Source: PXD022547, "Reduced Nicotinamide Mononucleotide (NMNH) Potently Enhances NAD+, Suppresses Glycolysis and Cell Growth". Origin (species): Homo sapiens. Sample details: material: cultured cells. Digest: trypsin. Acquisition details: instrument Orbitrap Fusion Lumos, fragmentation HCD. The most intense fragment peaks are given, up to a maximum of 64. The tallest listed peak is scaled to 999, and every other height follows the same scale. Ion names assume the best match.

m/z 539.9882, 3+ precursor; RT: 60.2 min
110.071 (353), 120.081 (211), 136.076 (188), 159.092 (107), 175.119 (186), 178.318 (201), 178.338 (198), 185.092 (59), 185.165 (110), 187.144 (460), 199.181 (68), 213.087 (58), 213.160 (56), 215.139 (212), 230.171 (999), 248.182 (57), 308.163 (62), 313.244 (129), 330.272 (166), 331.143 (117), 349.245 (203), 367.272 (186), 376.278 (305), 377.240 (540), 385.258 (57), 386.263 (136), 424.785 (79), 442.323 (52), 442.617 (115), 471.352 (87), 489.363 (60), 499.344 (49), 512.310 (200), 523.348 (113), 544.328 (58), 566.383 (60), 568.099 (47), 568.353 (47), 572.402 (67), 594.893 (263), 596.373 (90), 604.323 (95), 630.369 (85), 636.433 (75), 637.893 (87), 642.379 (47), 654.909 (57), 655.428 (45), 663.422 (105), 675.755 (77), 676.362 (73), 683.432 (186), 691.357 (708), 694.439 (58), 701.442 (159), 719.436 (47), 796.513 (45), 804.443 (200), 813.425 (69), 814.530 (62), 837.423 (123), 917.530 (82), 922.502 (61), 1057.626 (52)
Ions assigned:
159.092 → imm. W
175.119 → y1+
213.087 → b2-H2O+
230.171 → tag ion
331.143 → SGW internal
572.402 → TLK(tmt) internal
604.323 → y5+
637.893 → y9++
683.432 → b4-H2O+
691.357 → y6+
694.439 → y10++
701.442 → b4+
796.513 → b5-H2O+
804.443 → y7+
814.530 → b5+
917.530 → y8+
Best match: ETLK(tmt)LISGWVSR - 0.99
Modifications: a TMT 6/10/11-plex tag on K4 | Formula: C71[13C]4H125N18[15N]O20 | Share of listed intensity explained: 34% | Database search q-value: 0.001 | Protein match: Exportin-1 (XPO1, O14980) | Position in protein: 754-765 | Neutral mass: 1616.943 Da | Order not fixed by the main ion series: E1-T2, G8-S11